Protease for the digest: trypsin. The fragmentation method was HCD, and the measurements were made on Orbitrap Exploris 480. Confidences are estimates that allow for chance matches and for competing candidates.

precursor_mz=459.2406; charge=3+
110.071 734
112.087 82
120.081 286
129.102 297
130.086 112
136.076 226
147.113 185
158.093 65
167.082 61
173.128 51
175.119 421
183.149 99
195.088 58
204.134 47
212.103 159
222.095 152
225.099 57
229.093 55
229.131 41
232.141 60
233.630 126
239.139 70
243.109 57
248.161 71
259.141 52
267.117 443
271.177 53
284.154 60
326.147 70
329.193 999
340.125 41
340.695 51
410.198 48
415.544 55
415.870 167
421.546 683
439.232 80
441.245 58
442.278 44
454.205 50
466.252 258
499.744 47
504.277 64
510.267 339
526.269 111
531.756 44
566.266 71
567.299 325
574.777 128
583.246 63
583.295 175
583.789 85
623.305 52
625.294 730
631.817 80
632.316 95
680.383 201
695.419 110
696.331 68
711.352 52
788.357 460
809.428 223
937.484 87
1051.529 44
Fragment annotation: 175.119 (y1 +R), 232.141 (y2 +G), 329.193 (y3 +P), 466.252 (y4 +H), 233.630 (y4^2), 284.154 (y5^2 +T), 680.383 (y6 +L), 340.695 (y6^2), 937.484 (y8 +QE), 1051.529 (y9 +N), 526.269 (y9^2), 583.295 (y10^2 +N), 631.817 (y11^2 +P), 421.546 (y11^3), 439.232 (b4), 696.331 (b6 +QE), 158.093 (y1-NH3), 574.777 (y10-NH3^2), 623.305 (y11-NH3^2), 183.149 (a2), 212.103 (int PN), 229.093 (int NN), 243.109 (int NQ), 326.147 (int PNN), 454.205 (int PNNQ), 583.246 (int PNNQE), 110.071 (imm. H), 112.087 (imm. R-NH3), 632.316 (y11^2 13C)
Leading candidate: LPNNQELTHPGR (prob. 0.99)
Mods: none | Elemental formula: C58H94N20O19 | Error: -0.3 ppm | Matched intensity: 50% | Bond coverage: 10 of 11 | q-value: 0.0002 | Measured neutral mass: 1374.700 Da | Order not shown by the fragments: Q5-E6